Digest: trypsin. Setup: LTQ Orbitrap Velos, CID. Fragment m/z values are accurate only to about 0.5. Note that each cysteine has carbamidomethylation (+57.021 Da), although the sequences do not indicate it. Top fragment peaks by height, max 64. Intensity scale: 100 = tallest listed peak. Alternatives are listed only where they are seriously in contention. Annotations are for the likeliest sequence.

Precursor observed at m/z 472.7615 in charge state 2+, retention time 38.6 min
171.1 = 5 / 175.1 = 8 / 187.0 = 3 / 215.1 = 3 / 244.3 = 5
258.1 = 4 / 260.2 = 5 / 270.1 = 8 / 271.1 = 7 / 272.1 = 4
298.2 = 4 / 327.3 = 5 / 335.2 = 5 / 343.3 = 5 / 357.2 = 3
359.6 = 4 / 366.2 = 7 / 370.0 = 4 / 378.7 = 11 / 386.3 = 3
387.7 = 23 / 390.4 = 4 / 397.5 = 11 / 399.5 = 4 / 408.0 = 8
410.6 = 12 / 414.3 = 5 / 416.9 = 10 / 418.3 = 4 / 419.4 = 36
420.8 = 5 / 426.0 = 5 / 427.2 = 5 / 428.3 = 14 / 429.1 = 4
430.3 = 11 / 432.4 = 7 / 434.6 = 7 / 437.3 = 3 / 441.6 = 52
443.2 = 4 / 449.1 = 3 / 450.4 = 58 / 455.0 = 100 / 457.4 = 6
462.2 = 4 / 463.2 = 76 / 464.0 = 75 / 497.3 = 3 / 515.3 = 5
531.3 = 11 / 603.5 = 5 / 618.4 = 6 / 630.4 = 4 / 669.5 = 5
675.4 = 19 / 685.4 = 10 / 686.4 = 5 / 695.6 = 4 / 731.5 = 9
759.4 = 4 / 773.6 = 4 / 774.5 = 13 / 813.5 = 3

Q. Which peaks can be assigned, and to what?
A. [(171.1, "b2"), (175.1, "y1"), (270.1, "b3"), (327.3, "b4"), (378.7, "y8-H2O^2+"), (387.7, "y8^2+"), (414.3, "b5"), (430.3, "y4"), (497.3, "b6-H2O"), (515.3, "b6"), (531.3, "y5"), (618.4, "y6"), (675.4, "y7"), (774.5, "y8")]

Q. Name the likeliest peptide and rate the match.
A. GIVGSTPSAR
Estimated confidence: 0.98
Also possible: n/a

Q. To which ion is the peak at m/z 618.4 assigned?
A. Assignment for m/z 618.4: y6, i.e. the last 6 residues (STPSAR), charge 1+.

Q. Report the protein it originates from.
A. PAP2 family protein (MXAN_2614, Q1D940), residues 96 to 105.